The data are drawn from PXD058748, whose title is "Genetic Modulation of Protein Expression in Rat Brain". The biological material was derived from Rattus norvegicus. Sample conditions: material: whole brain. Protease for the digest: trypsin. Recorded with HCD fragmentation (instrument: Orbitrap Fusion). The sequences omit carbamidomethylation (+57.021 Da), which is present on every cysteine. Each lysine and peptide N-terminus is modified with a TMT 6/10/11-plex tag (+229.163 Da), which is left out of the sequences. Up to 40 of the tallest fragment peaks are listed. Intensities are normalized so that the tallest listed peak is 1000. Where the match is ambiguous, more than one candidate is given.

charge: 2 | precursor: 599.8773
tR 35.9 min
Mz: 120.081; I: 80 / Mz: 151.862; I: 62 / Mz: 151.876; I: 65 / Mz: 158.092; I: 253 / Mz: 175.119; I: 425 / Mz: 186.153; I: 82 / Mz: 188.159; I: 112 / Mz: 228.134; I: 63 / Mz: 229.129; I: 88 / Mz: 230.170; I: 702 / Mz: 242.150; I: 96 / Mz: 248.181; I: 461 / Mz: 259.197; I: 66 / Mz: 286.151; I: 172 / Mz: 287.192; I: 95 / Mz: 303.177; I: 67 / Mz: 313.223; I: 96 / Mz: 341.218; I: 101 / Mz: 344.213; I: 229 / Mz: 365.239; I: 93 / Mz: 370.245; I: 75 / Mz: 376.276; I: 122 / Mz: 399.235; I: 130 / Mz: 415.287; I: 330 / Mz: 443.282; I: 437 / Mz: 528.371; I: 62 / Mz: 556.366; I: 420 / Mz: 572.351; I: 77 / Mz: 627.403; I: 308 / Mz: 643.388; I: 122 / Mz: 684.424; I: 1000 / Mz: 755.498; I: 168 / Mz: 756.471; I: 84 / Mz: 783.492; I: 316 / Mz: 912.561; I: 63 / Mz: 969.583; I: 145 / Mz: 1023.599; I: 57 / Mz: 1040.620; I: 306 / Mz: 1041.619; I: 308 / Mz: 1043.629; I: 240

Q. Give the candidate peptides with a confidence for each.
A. GGVLAGVIGAR
Assignment confidence: confident, 99%
Runners-up: none

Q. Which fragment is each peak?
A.
* 175.119 = y1
* 303.177 = y3
* 572.351 = y6
* 643.388 = y7
* 756.471 = y8
* 912.561 = y10
* 287.192 = b1
* 344.213 = b2
* 443.282 = b3
* 556.366 = b4
* 627.403 = b5
* 684.424 = b6
* 783.492 = b7
* 158.092 = y1-NH3
* 229.129 = y2-NH3
* 286.151 = y3-NH3
* 399.235 = y4-NH3
* 259.197 = a1
* 415.287 = a3
* 528.371 = a4
* 755.498 = a7
* 228.134 = internal AGV
* 242.150 = internal LAG
* 341.218 = internal GVLA
* 230.170 = whole tag

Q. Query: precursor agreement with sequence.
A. Computed m/z 599.8771, giving +0.3 ppm error.

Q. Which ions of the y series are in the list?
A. y1, y3, y6, y7, y8 and y10.